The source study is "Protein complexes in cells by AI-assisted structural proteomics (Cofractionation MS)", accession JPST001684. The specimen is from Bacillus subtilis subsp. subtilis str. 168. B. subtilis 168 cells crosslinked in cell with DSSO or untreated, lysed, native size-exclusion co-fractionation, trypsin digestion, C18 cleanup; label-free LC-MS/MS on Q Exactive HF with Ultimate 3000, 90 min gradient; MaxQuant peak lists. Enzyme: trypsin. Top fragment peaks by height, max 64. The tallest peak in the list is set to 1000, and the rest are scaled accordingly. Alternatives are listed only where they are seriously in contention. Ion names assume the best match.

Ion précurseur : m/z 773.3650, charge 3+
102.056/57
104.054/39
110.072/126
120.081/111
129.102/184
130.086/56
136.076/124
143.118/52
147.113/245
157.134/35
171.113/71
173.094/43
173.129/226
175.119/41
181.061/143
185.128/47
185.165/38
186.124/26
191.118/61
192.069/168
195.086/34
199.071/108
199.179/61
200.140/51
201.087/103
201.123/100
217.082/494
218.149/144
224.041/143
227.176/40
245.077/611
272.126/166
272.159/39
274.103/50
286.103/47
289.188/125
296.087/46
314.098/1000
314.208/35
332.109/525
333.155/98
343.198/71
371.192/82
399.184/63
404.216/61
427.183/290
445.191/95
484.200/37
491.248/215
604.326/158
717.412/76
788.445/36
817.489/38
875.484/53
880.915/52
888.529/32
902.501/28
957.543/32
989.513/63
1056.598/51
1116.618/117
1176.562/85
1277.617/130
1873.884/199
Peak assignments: 147.113 [y1], 218.149 [y2], 289.188 [y3], 404.216 [y4], 491.248 [y5], 604.326 [y6], 717.412 [y7], 788.445 [y8], 875.484 [y9], 1176.562 [y12], 1277.617 [y13], 880.915 [y18^2], 1873.884 [y19], 245.077 [b2], 332.109 [b3], 445.191 [b4], 129.102 [y1-H2O], 130.086 [y1-NH3], 200.140 [y2-H2O], 201.123 [y2-NH3], 272.159 [y3-NH3], 314.098 [b3-H2O], 427.183 [b4-H2O], 217.082 [a2], 157.134 [internal-IA-CO], 185.128 [internal-IA], 195.086 [internal-GH], 199.179 [internal-II-CO], 227.176 [internal-II], 274.103 [internal-ADS], 314.208 [internal-SII], 102.056 [E immonium], 104.054 [M immonium], 110.072 [H immonium]
Best candidate: DESIIASMGHTDADSALLSDAAK (confidence 99%)
PTMs: none | Backbone bonds with an ion: 15 of 22 | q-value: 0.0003 | From protein: N-acetylglucosamine-6-phosphate deacetylase (nagA, O34450) | Position in protein: 193-215 | Neutral mass: 2317.073 Da | Stretches of unproven order: D1-E2, A6-H10, D12-D14